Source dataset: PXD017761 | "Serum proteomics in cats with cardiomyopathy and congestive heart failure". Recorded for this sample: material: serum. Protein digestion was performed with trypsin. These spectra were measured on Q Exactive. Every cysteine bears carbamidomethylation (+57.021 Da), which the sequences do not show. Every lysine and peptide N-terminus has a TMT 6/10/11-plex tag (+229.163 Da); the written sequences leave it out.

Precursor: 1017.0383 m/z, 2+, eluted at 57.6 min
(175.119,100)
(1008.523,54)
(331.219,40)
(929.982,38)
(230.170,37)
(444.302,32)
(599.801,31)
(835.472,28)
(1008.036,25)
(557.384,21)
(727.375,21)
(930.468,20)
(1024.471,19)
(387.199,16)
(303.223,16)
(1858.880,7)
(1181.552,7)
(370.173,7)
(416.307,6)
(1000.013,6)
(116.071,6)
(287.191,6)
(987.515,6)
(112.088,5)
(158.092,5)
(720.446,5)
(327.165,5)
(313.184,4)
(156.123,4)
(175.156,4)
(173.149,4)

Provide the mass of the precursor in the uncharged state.
It is 2032.062 Da, since (m/z − 1.00728) × 2 gives that value.

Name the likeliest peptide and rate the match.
{"TIIYDNSNRPSGVPDR": 0.99}

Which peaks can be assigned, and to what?
175.12  y1
387.20  y3
727.38  y7
599.80  y11^2
331.22  b1
444.30  b2
557.38  b3
720.45  b4
835.47  b5
929.98  b15^2
158.09  y1-NH3
370.17  y3-NH3
303.22  a1
416.31  a2
1008.04  precursor-H2O^2
1008.52  precursor-NH3^2
112.09  imm. R-NH3
230.17  cleaved tag